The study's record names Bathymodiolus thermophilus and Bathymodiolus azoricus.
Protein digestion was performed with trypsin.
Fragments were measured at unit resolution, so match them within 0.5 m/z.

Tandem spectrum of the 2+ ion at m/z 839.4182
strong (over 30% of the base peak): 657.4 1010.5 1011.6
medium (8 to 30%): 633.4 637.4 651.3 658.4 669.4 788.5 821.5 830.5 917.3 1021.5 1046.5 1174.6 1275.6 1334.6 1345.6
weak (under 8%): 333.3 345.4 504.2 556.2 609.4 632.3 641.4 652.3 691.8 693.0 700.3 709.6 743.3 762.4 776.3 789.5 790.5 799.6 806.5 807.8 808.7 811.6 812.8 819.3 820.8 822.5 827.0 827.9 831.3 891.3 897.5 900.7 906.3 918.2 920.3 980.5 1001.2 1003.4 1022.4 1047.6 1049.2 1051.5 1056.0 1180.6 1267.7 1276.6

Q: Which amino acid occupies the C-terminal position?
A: R = arginine.

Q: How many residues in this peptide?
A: 15 residues.

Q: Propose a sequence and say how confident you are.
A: FIAATQEEMPNIASR
Assignment confidence: 99%

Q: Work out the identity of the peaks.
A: 333.3 y3+ | 504.2 b5+ | 632.3 b6+ | 657.4 y6+ | 658.4 y6+ isotope | 743.3 b7-H2O+ | 788.5 y7+ | 789.5 y7+ isotope | 830.5 p-H2O++ | 917.3 y8+ | 918.2 y8+ isotope | 1003.4 b9-H2O+ | 1021.5 b9+ | 1022.4 b9+ isotope | 1046.5 y9+ | 1047.6 y9+ isotope | 1174.6 y10+ | 1275.6 y11+ | 1276.6 y11+ isotope | 1345.6 b12+

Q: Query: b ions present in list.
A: b5, b6, b9 and b12.